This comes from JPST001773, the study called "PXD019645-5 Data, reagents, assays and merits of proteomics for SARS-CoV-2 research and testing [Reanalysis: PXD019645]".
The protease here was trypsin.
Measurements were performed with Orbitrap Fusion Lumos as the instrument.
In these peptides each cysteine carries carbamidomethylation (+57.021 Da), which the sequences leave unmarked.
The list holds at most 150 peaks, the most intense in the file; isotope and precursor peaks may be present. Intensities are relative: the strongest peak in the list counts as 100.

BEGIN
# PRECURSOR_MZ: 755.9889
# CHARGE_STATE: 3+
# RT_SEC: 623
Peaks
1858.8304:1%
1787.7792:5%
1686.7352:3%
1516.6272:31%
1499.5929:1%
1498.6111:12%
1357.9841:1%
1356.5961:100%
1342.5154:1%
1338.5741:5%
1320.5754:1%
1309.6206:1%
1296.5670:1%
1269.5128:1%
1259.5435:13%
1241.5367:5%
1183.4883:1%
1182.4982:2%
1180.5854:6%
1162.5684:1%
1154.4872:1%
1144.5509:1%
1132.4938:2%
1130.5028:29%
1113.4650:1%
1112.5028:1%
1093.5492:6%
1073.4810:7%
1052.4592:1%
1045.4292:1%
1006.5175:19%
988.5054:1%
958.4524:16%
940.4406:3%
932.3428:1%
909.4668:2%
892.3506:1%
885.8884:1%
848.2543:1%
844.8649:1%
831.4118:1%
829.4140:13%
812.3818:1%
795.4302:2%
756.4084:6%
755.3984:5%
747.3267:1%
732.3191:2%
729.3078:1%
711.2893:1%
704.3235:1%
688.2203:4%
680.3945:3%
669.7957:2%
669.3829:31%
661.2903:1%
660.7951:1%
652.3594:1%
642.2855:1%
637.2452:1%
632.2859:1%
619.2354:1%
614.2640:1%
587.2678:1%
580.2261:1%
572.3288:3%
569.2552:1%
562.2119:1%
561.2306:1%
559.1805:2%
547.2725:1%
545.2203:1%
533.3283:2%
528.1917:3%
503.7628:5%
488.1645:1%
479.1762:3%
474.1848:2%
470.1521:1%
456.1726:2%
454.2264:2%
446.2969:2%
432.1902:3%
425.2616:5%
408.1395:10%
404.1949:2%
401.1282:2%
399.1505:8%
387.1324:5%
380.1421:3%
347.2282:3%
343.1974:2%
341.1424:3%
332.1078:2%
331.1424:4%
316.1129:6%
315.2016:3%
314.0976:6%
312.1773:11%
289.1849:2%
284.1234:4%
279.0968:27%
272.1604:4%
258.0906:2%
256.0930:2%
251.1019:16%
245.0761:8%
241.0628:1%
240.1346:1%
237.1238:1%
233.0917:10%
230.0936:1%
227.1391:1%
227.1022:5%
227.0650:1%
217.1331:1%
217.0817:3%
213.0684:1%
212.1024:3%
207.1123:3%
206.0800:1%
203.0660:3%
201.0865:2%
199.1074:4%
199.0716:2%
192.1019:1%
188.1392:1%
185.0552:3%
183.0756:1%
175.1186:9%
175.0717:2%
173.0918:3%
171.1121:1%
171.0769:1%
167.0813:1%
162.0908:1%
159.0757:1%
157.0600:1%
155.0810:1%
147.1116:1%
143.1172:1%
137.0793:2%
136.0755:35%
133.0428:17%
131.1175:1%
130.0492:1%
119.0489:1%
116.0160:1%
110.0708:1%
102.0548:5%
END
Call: YDEATGLCPEGDECPFLHR
Confidence: secure, 99%
Lower-ranked matches: none
Mods: only the fixed ones
Theoretical neutral mass: 2264.9467 Da
Error: -0.8 ppm
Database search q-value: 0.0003
Peak identities:
102.0548  imm. E
110.0708  imm. H
133.0428  imm. C(cam)
136.0755  imm. Y
137.0793  imm. Y isotope
143.1172  internal GL-CO
155.0810  internal AT-H2O
159.0757  internal TG
171.1121  internal GL
173.0918  internal AT
175.1186  y1
183.0756  internal EA-H2O
199.1074  internal PE-CO
201.0865  internal EA
217.0817  internal DE-CO
227.0650  internal DE-H2O
227.1022  internal PE
230.0936  internal CP-CO
245.0761  internal DE
251.1019  a2
258.0906  internal CP
272.1604  internal TGL
279.0968  b2
284.1234  internal PEG
312.1773  y2
316.1129  internal DEA
331.1424  internal GLC
343.1974  internal ATGL
380.1421  a3
387.1324  internal CPE
399.1505  internal PEGD
408.1395  b3
425.2616  y3
432.1902  internal TGLC
479.1762  b4
528.1917  internal PEGDE
562.2119  b5-H2O
572.3288  y4
580.2261  b5
619.2354  b6-H2O
637.2452  b6
652.3594  y5-NH3
669.3829  y5
669.7957  y11-H2O^2
688.2203  internal PEGDEC
732.3191  b7-H2O
812.3818  y6-NH3
829.4140  y6
885.8884  y15-NH3^2
892.3506  b8-H2O
940.4406  y7-H2O
958.4524  y7
1073.4810  y8
1130.5028  y9
1241.5367  y10-H2O
1259.5435  y10
1356.5961  y11
1498.6111  y12-H2O
1499.5929  y12-NH3
1516.6272  y12
1686.7352  y14
1787.7792  y15
1858.8304  y16